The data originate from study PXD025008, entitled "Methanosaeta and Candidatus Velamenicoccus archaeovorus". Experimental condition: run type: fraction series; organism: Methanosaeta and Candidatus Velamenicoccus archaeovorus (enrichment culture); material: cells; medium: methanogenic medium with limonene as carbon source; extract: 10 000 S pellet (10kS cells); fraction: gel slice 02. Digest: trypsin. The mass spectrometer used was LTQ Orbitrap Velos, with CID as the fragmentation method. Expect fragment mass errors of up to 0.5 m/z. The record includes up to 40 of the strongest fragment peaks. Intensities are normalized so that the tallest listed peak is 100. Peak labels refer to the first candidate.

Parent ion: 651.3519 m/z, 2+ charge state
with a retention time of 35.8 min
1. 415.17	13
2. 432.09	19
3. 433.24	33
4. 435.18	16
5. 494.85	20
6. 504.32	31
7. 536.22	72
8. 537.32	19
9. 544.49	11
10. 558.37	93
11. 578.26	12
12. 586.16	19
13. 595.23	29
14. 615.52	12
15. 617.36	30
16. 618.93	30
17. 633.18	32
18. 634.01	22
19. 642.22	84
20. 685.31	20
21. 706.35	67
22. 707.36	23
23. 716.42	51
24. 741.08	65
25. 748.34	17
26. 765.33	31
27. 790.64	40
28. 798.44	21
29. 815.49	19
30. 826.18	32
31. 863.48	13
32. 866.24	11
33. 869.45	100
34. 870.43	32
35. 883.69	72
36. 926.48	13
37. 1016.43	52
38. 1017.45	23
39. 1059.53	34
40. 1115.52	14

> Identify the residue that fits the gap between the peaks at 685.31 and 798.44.
The difference is 113.13, which corresponds to leucine or isoleucine (L/I), residue mass 113.08.

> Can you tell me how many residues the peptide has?
12 residues in total.

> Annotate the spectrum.
433.24 [y4], 504.32 [y5 +A], 617.36 [y6 +L], 716.42 [y7 +V], 815.49 [y8 +V], 1059.53 [y10 +DE], 586.16 [b5], 685.31 [b6 +V], 798.44 [b7 +L], 869.45 [b8 +A], 926.48 [b9 +G], 415.17 [y4-H2O], 642.22 [prec-H2O²⁺], 870.43 [b8 M+1]

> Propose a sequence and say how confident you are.
LEDEVVLAGTQK (prob. 0.99)

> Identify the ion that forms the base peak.
Identity of m/z 869.45: b8 - the first 8 residues (LEDEVVLA), charge 1+.